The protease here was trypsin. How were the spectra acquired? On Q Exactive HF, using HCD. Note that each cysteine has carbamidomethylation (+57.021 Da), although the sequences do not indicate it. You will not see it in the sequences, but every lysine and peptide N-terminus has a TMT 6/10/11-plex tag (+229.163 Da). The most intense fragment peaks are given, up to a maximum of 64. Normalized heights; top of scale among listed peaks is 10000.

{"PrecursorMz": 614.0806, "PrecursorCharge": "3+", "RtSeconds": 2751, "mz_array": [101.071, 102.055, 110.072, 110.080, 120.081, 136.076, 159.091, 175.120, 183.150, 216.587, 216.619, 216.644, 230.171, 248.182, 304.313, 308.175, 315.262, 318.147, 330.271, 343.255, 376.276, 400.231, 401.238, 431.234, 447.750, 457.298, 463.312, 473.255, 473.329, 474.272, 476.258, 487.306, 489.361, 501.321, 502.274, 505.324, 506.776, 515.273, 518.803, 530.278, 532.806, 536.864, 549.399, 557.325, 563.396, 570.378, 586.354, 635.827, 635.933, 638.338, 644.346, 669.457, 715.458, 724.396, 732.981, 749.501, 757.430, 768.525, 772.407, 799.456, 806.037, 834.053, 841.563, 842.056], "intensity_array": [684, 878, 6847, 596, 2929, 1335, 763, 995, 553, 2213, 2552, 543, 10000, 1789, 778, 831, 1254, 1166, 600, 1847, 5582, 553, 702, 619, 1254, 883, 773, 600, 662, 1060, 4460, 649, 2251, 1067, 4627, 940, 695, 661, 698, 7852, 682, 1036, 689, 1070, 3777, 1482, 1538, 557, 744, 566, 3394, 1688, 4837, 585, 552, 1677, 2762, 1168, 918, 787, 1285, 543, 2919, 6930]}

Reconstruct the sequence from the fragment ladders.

The precursor, m/z 614.0806 with charge state 3+, has neutral mass 1839.220 Da.

With water plus a proton (19.018) as the starting point, the y ladder from the C-terminus reads:
y1 376.276: +357.258 = K(+229.16)
y2 505.324: +129.048 = E
y4 715.458: +210.134 = a gap that could be L/I + P
Interval from the last y ion to the full peptide (MH+): 1124.77 = a stretch of undetermined residues

b ladder as read from the N-terminus, with a proton (1.007) as the base:
b1 343.255: +342.248 = L/I with the terminal +229.16
b2 457.298: +114.043 = N
b3 570.378: +113.080 = L/I
b4 669.457: +99.079 = V
b5 768.525: +99.068 = V

From b 768.525, y 715.458 and the neutral mass: 357.25 = K(+229.16)

Putting the steps together: LNLVVK(210.134 Da)EK. This is not a full sequence. Read L as L or I.

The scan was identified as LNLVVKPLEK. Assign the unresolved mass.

PL accounts for the 210.134 gap (calc. 210.137).
Whole peptide: calculated 1839.217 Da, measured 1839.220.

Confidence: 99%
Explained peaks:
  230.171 tag ion
  376.276 y1
  715.458 y4
  563.396 b6^2
  343.255 b1
  669.457 b4
  749.501 y9^2
  570.378 b3
  315.262 a1
  768.525 b5
  536.864 y5^2
  505.324 y2
  457.298 b2
  102.055 imm. E
  635.933 y7^2
  487.306 y2-18
  732.981 b9^2